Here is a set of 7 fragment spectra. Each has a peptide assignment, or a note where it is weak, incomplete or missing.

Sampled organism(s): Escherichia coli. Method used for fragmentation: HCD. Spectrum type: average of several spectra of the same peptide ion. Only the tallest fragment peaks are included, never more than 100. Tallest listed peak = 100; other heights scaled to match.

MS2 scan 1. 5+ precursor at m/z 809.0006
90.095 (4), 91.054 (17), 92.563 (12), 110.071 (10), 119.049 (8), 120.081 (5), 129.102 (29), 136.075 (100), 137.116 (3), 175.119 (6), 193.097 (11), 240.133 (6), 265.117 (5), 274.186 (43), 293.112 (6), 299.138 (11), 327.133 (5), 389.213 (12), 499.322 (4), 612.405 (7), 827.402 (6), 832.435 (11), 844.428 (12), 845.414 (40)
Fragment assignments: 175.119 y1, 274.186 y2, 389.213 y3, 845.414 y7, 499.322 b4, 612.405 b5, 832.435 b14^2, 827.402 y7-18, 265.117 TY internal, 293.112 YE internal, 299.138 YY-28 internal, 327.133 YY internal, 110.071 immonium H, 120.081 immonium F, 136.075 immonium Y
First choice: LKKEIPDEVHVDPYLCTYYYEINNQKPPFN(deam)DVR (confidence 0.50); else LKKEIPDEVHVDPYLCTYYYEINN(deam)QKPPFNDVR (confidence 0.05); else other (confidence 0.45)
The peaks do not settle the modification site.

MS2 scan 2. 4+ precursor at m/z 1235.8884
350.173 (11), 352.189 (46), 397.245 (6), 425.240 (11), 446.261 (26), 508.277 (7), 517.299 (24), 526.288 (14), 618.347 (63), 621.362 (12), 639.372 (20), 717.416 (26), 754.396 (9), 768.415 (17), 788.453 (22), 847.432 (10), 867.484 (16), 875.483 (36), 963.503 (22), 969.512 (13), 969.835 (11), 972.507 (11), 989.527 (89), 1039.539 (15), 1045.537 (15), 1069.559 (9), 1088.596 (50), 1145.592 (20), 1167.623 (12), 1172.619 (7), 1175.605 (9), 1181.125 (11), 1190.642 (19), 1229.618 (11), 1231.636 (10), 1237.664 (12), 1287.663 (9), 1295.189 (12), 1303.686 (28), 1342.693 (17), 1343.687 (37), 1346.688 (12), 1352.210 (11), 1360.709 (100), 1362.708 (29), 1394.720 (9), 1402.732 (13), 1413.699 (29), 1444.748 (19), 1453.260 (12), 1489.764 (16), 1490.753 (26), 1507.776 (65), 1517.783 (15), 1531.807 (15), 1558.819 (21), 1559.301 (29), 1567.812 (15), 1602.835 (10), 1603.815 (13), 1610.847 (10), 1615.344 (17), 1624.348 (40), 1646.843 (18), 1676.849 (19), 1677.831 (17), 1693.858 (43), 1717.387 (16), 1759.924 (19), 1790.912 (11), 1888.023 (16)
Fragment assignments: 446.261 y4, 517.299 y5, 618.347 y6, 717.416 y7, 788.453 y8, 875.483 y9, 989.527 y10, 1088.596 y11, 1303.686 y13, 1360.709 y14, 1507.776 y15, 754.396 y15^2, 1693.858 y16, 847.432 y16^2, 425.240 b4, 526.288 b5, 639.372 b6, 768.415 b7, 867.484 b8, 1167.623 b11, 1531.807 b14, 1646.843 b15, 1759.924 b16, 1888.023 b17, 1181.125 b22^2, 1237.664 b23^2, 1295.189 b24^2, 1352.210 b25^2, 1402.732 b26^2, 1453.260 b27^2, 1567.812 b29^2, 1045.537 b29^3, 1624.348 b30^2, 1717.387 b31^2, 1790.912 b32^2, 972.507 y10-17, 1172.619 y12-17, 1342.693 y14-18, 1343.687 y14-17, 1489.764 y15-18, 1490.753 y15-17, 508.277 b5-18, 621.362 b6-18, 1444.748 b27-17^2, 1559.301 b29-17^2, 1615.344 b30-18^2, 397.245 a4, 1231.636 p-17^4
First choice: LDPVTLEVTQAIHNDLKPFGATIN(deam)NTTQTLWFGNTVNSAVTAIDAK (confidence 0.75); else LDPVTLEVTQAIHNDLKPFGATINN(deam)TTQTLWFGNTVNSAVTAIDAK (confidence 0.20)
The peaks do not settle the modification site.

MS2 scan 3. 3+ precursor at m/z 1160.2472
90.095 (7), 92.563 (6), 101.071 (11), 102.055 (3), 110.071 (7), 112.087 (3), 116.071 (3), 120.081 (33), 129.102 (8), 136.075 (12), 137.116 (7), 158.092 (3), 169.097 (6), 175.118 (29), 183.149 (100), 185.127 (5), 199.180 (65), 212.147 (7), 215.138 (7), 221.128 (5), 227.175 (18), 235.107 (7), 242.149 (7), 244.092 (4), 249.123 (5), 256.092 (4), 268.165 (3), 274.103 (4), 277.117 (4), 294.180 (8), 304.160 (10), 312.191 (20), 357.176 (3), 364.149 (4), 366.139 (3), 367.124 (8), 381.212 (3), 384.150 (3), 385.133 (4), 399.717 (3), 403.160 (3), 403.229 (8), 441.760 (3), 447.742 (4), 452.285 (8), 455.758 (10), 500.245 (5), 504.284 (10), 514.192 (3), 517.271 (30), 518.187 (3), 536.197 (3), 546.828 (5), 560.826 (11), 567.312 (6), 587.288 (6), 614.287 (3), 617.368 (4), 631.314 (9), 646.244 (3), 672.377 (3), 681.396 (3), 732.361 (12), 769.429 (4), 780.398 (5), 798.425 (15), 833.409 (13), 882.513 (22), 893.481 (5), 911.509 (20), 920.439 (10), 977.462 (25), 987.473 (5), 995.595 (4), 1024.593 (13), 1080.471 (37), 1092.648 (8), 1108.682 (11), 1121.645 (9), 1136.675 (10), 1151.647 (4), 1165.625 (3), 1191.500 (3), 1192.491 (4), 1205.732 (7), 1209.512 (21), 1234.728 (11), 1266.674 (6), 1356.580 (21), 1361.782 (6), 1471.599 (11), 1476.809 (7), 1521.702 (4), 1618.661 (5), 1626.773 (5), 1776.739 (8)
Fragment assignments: 175.118 y1, 304.160 y2, 403.229 y3, 517.271 y4, 631.314 y5, 732.361 y6, 833.409 y7, 920.439 y8, 977.462 y9, 1080.471 y10, 1209.512 y11, 1356.580 y12, 1471.599 y13, 1618.661 y14, 1776.739 y16, 1521.702 y27^2, 1626.773 y29^2, 227.175 b2, 1136.675 b10, 617.368 b11^2, 158.092 y1-17, 500.245 y4-17, 614.287 y5-17, 1191.500 y11-18, 1192.491 y11-17, 199.180 a2, 1108.682 a10, 215.138 IT internal, 221.128 TF-28 internal, 242.149 LQ internal, 244.092 QN(deam) internal, 249.123 TF internal, 256.092 N(deam)GT-18 internal, 274.103 N(deam)GT internal, 277.117 FE internal, 294.180 PIT-18 internal, 312.191 PIT internal, 357.176 LQN(deam) internal, 364.149 TFD internal, 452.285 PLLQ internal, 567.312 PLLQN(deam) internal, 101.071 immonium Q, 102.055 immonium E, 112.087 immonium R-17, 120.081 immonium F
First choice: LIPITSQNRIPLLQN(deam)GTFDFECGSTTNNVER (confidence 0.95)
Calculated monoisotopic mass: 3477.7198 Da

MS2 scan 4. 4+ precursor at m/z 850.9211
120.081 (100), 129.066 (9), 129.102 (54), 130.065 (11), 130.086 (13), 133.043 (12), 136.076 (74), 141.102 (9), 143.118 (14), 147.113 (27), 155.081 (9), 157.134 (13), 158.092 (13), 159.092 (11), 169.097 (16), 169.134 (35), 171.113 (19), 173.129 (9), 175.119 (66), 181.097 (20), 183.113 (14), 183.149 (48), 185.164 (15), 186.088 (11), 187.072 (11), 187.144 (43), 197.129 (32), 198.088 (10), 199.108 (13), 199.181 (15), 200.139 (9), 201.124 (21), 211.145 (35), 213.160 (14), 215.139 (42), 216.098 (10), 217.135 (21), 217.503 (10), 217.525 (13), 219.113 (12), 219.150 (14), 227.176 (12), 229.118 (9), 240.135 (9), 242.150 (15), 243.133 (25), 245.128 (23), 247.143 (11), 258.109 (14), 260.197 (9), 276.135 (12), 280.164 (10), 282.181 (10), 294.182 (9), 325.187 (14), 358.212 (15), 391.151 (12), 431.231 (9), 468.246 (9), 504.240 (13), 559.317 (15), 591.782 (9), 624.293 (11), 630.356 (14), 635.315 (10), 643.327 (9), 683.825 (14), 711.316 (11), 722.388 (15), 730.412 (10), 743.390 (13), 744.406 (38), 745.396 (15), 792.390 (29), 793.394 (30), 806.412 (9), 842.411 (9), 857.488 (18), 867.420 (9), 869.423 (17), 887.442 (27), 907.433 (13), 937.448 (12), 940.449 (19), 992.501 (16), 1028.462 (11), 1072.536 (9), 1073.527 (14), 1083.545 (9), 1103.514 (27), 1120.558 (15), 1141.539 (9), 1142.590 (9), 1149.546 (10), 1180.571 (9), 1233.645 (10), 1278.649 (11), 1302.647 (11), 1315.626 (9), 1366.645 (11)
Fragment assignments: 175.119 y1, 559.317 y5, 280.164 y5^2, 630.356 y6, 744.406 y7, 857.488 y8, 171.113 b2, 158.092 y1-17, 1073.527 b10-18, 143.118 a2, 120.081 immonium F
First choice: LGEAM(ox)QAVQFGN(deam)PAERNDIAM(ox)GPLINAAALER (confidence 0.30); else LGEAM(ox)QAVQFGNPAERN(deam)DIAM(ox)GPLINAAALER (confidence 0.25); else other (confidence 0.45)
The peaks do not settle the modification site.

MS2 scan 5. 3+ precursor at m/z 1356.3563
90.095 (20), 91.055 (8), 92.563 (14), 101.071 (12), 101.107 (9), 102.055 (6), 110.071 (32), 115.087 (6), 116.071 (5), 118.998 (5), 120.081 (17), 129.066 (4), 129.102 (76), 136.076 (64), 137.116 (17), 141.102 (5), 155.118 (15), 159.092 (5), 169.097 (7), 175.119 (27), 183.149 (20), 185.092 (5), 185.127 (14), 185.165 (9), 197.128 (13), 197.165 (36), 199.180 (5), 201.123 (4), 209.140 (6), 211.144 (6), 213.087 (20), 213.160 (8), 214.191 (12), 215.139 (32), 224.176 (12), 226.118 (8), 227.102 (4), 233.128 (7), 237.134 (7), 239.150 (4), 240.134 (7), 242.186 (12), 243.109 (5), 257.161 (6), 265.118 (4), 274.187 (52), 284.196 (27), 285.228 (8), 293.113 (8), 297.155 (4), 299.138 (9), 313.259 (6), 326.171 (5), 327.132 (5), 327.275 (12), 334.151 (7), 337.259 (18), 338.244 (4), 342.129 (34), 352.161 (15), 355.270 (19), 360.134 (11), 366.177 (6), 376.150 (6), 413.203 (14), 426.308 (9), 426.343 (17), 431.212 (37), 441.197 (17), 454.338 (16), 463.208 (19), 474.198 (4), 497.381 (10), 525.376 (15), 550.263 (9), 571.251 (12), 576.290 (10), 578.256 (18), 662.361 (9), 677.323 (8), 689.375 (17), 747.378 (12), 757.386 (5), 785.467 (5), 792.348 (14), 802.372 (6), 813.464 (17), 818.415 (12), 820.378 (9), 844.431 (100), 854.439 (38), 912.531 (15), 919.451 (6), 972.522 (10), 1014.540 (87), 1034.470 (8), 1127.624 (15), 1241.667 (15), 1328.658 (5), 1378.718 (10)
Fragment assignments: 175.119 y1, 463.208 y3, 576.290 y4, 689.375 y5, 818.415 y6, 1014.540 y8, 1127.624 y9, 1241.667 y10, 1378.718 y11, 242.186 b2, 355.270 b3, 454.338 b4, 525.376 b5, 813.464 b9, 912.531 b10, 224.176 b2-18, 337.259 b3-18, 338.244 b3-17, 101.107 a1, 214.191 a2, 327.275 a3, 426.343 a4, 497.381 a5, 785.467 a9, 284.196 IVA internal, 326.171 PVE internal, 101.071 immonium Q, 102.055 immonium E, 110.071 immonium H
First choice: KIIVACGGAVATSTMAAEEIKELC(cam)QNHNIPVELIQC(cam)R (confidence 0.90)
Calculated monoisotopic mass: 4066.0472 Da

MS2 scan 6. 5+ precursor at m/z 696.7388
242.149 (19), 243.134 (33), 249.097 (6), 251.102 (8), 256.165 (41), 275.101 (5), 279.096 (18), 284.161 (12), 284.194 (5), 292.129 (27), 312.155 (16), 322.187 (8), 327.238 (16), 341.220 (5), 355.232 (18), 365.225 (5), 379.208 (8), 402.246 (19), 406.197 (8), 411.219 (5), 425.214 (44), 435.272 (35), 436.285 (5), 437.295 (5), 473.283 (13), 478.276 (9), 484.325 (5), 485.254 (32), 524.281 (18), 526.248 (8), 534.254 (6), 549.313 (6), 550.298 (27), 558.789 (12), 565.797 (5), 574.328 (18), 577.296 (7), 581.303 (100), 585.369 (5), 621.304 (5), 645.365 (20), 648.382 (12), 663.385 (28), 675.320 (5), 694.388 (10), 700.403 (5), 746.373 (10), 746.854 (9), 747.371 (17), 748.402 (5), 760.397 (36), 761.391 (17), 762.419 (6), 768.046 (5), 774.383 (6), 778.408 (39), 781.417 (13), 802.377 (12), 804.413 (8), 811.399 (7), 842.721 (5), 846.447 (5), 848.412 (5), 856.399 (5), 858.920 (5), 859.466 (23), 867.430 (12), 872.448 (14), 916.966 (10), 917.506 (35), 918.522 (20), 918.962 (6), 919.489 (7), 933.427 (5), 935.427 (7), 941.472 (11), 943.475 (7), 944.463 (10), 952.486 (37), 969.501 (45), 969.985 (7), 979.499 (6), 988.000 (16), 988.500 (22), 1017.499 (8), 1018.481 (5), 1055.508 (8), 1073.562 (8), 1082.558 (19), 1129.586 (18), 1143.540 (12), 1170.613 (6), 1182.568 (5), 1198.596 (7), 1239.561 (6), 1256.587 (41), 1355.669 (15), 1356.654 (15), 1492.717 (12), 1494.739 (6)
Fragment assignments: 425.214 y3, 524.281 y4, 581.303 y5, 694.388 y6, 781.417 y7, 1082.558 y10, 918.962 y17^2, 969.501 y18^2, 243.134 b2, 406.197 b3, 534.254 b4, 935.427 b7, 774.383 y14-18^2
First choice: LEYQWTNNIGDAHTIGTRPDN(deam)GMLSLGVSYR (confidence 0.90)
Calculated monoisotopic mass: 3478.6576 Da

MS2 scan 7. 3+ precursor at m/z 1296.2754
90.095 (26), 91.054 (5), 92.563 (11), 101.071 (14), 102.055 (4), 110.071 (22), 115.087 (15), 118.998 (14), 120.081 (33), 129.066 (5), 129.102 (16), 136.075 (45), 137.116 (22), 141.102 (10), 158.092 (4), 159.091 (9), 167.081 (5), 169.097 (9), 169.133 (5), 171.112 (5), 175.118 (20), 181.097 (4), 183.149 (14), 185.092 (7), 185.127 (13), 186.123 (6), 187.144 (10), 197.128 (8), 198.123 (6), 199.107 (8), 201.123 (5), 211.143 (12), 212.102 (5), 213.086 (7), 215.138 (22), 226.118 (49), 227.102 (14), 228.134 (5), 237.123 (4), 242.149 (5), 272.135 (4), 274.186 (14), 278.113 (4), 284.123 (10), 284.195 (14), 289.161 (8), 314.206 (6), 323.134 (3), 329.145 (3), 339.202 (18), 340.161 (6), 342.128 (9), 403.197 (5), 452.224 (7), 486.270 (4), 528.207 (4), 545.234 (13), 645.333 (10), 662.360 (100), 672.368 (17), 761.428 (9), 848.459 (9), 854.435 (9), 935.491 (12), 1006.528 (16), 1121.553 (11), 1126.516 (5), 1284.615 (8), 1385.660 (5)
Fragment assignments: 175.118 y1, 289.161 y2, 452.224 y3, 662.360 y5, 761.428 y6, 848.459 y7, 935.491 y8, 1006.528 y9, 1121.553 y10, 1284.615 y11, 1385.660 y12, 158.092 y1-17, 272.135 y2-17, 645.333 y5-17, 284.123 PEG internal, 314.206 TLV internal, 339.202 PQL internal, 486.270 PQLF internal, 101.071 immonium Q, 102.055 immonium E, 120.081 immonium F, 136.075 immonium Y
First choice: KTLVYC(cam)SEGSPEGFN(deam)PQLFTSGTTYDASSVPLYNR (confidence 0.90)
Calculated monoisotopic mass: 3885.8044 Da